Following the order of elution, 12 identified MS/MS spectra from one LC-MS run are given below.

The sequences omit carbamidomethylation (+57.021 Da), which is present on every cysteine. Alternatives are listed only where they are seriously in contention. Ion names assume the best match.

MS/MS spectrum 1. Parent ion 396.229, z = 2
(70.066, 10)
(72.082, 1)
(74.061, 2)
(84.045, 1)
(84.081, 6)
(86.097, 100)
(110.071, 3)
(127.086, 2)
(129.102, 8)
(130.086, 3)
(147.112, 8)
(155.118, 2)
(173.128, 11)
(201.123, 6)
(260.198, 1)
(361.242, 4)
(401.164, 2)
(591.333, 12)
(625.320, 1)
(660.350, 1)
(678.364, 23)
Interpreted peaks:
147.112: y1
260.198: y2
361.242: y3
591.333: y5
678.364: y6
201.123: b2
129.102: y1-H2O
130.086: y1-NH3
660.350: y6-H2O
173.128: a2
74.061: T immonium
84.045: E-H2O immonium
84.081: K-NH3 immonium
86.097: L/I immonium
Top candidate: LSTETIK (99%)
PTMs: none
Molecular formula: C34H62N8O13
Matched intensity: 89%
Species: Pseudomonas putida

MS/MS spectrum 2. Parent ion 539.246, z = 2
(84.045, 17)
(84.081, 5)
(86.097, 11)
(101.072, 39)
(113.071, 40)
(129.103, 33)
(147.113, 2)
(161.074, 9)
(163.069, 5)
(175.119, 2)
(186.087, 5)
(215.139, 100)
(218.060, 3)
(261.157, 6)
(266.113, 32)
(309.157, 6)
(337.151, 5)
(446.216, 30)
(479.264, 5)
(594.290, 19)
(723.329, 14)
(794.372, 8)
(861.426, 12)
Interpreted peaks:
147.113: y1
261.157: y2
479.264: y4
594.290: y5
723.329: y6
794.372: y7
446.216: y8++
129.103: y1-H2O
266.113: b3-H2O
337.151: b4-H2O
84.045: E-H2O immonium
84.081: K-NH3 immonium
Top candidate: EGPAEDFANK (99%)
PTMs: none
Molecular formula: C46H68N12O18
Matched intensity: 43%
Species: Pseudomonas putida

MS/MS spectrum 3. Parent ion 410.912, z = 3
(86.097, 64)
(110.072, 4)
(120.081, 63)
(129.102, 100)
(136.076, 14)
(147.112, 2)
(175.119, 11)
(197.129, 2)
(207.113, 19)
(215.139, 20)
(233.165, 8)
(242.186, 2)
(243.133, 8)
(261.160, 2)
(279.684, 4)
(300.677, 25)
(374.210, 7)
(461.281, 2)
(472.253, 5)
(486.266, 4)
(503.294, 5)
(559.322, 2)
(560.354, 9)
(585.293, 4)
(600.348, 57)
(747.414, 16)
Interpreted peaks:
147.112: y1
503.294: y4
600.348: y5
300.677: y5++
747.414: y6
374.210: y6++
559.322: y9++
242.186: b2
129.102: y1-H2O
486.266: y4-NH3
215.139: internal EI-CO
233.165: internal IF-CO
243.133: internal EI
261.160: internal IF
86.097: L/I immonium
120.081: F immonium
Top candidate: LKEIFPAREK (99%)
PTMs: none
Molecular formula: C57H95N15O15
Matched intensity: 84%
Species: Pseudomonas putida

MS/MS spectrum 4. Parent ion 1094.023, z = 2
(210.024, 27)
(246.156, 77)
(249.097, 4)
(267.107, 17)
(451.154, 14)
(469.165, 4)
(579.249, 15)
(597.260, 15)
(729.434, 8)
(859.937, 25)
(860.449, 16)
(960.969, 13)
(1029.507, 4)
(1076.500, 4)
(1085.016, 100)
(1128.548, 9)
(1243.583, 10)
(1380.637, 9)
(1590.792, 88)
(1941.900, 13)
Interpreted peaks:
246.156: y2
1128.548: y10
1243.583: y11
1380.637: y12
1590.792: y14
859.937: y15++
960.969: y17++
1029.507: y18++
267.107: b2
469.165: b4
597.260: b5
1941.900: b17
249.097: b2-H2O
451.154: b4-H2O
579.249: b5-H2O
1085.016: p-H2O++
Top candidate: EHSDKPLHDISYAYLGDAR (90%)
PTMs: none
Molecular formula: C96H143N27O32
Matched intensity: 88%
Species: Pseudomonas putida

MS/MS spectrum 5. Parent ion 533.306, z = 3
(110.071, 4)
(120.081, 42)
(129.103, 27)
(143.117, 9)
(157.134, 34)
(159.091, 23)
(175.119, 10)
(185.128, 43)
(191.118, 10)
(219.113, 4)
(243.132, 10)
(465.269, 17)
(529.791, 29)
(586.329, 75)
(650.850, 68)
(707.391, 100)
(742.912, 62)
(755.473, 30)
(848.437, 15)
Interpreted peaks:
175.119: y1
465.269: y9++
529.791: y10++
586.329: y11++
650.850: y12++
707.391: y13++
742.912: y14++
185.128: b2
157.134: a2
243.132: internal LE
Top candidate: IALEIESAGLAAQRR (99%)
PTMs: none
Molecular formula: C68H120N22O22
Matched intensity: 73%
Species: Pseudomonas putida

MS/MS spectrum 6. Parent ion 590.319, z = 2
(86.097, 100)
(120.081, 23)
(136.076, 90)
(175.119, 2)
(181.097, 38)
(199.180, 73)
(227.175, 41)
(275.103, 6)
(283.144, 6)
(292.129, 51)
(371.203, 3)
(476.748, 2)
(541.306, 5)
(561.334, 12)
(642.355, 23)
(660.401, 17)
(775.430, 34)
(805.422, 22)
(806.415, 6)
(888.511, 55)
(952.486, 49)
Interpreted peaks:
175.119: y1
561.334: y5
660.401: y6
775.430: y7
888.511: y8
292.129: b2
275.103: b2-NH3
86.097: L/I immonium
136.076: Y immonium
Top candidate: YQIDVSVVTR (90%)
PTMs: none
Molecular formula: C52H86N14O17
Matched intensity: 56%
Species: Pseudomonas putida
Likely interfering peptide: ILFYTGLSHK, charge 2, m/z 589.83; its peaks: b2 227.175, y3 371.203, y5 541.306, y6 642.355, y7 805.422, y8 952.486

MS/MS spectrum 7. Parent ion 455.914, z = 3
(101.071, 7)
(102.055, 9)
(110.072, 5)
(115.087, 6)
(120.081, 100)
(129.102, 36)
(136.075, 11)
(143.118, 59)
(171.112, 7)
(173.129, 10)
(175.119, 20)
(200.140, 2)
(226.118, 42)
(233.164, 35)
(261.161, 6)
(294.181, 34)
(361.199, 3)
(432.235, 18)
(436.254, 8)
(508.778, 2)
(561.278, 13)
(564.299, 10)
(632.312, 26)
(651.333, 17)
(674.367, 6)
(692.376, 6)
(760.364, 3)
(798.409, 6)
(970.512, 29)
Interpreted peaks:
175.119: y1
361.199: y2
432.235: y3
561.278: y4
632.312: y5
760.364: y6
970.512: y8
171.112: b2
143.118: a2
436.254: internal IPQP
101.071: Q immonium
102.055: E immonium
Top candidate: GIPQPLQAEAWR (99%)
PTMs: none
Molecular formula: C62H96N18O17
Matched intensity: 38%
Species: Pseudomonas putida

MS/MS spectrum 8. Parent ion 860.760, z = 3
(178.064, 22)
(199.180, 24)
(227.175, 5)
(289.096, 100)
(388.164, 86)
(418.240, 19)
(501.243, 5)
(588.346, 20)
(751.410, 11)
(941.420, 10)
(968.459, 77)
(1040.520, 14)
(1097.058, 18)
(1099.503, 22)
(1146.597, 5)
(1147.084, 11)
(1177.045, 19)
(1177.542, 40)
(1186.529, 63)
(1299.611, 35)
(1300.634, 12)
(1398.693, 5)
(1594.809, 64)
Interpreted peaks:
418.240: y4
588.346: y6
751.410: y7
968.459: y9
1099.503: y10
1186.529: y11
1299.611: y12
1398.693: y13
1594.809: y15
1040.520: y20++
1097.058: y21++
1146.597: y22++
289.096: b2
388.164: b3
501.243: b4
Top candidate: CQVLGENGKPVVLSMGCYGIGVSR (99%)
PTMs: only the fixed ones
Molecular formula: C109H182N32O34S3
Matched intensity: 79%
Species: Pseudomonas putida

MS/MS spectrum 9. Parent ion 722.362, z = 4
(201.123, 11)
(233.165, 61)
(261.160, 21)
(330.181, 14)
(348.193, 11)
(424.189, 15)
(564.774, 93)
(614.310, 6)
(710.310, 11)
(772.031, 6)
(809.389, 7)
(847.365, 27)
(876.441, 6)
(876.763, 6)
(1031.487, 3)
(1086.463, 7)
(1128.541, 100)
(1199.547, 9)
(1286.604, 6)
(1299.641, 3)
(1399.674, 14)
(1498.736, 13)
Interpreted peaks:
710.310: y6
847.365: y7
424.189: y7++
1031.487: y9
1128.541: y10
564.774: y10++
614.310: y11++
809.389: y21+++
261.160: b2
348.193: b3
330.181: b3-H2O
233.165: a2
201.123: internal SI
Top candidate: LFSILDDDQRDDLLVPAIHDEAGYR (90%)
PTMs: none
Molecular formula: C127H196N34O43
Matched intensity: 84%
Species: Pseudomonas putida

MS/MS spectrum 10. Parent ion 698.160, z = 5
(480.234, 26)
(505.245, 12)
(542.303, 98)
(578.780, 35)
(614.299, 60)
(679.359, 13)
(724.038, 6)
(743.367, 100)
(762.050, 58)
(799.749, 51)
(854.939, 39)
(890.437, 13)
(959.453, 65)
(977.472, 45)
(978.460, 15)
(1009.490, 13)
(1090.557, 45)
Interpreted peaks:
542.303: y6
679.359: y7
1009.490: y10
505.245: y10++
578.780: y11++
614.299: y12++
854.939: y17++
724.038: y21+++
762.050: y22+++
799.749: y23+++
743.367: b7
890.437: b8
977.472: b9
1090.557: b10
959.453: b9-H2O
480.234: b9-H2O++
Top candidate: RAVEGTEFSILNDAFKGPTLIAFSNEHPGAAAR (90%)
PTMs: none
Molecular formula: C155H240N44O48
Matched intensity: 98%
Species: Pseudomonas putida

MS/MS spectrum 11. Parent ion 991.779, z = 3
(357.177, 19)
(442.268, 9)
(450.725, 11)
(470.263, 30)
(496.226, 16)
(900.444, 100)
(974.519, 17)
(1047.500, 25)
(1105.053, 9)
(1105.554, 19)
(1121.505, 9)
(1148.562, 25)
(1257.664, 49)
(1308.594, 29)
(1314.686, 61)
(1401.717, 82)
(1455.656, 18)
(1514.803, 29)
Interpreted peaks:
496.226: y4
900.444: y8
450.725: y8++
1047.500: y9
1148.562: y10
1308.594: y11
1455.656: y12
1121.505: b11
442.268: internal KLEA
Top candidate: FDTSKLEAGGDYSFFCTFPGHISMMK (90%)
PTMs: only the fixed ones
Molecular formula: C134H193N31O40S3
Matched intensity: 44%
Species: Pseudomonas putida

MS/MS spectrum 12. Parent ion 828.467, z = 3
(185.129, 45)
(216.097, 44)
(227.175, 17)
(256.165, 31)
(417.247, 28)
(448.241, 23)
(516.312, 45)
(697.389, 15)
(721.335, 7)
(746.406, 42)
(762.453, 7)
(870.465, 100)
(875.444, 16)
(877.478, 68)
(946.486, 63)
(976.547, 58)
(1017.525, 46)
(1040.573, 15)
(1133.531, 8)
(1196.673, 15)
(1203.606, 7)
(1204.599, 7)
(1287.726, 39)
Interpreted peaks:
417.247: y4
516.312: y5
762.453: y7
877.478: y8
976.547: y9
1287.726: y12
185.129: b2
256.165: b3
697.389: b8
1196.673: b13
Top candidate: ALAAEVAALKNGSPTLVDFVVGNVK (90%)
PTMs: none
Molecular formula: C112H187N29O34
Matched intensity: 47%
Species: Pseudomonas putida
Likely interfering peptide: SQPAACDTLFGMWAAEGQLTEAK, charge 3, m/z 828.05; its peaks: b2 216.097, y4 448.241, y7 746.406, y8 875.444, y9 946.486, y10 1017.525, y11 1203.606

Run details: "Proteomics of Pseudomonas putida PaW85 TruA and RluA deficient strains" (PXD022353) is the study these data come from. This one is from Pseudomonas putida KT2440. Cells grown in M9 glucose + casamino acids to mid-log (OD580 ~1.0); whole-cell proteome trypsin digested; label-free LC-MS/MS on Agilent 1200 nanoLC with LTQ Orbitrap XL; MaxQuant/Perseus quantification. Protein cleavage by trypsin. The peptides were measured on LTQ Orbitrap XL.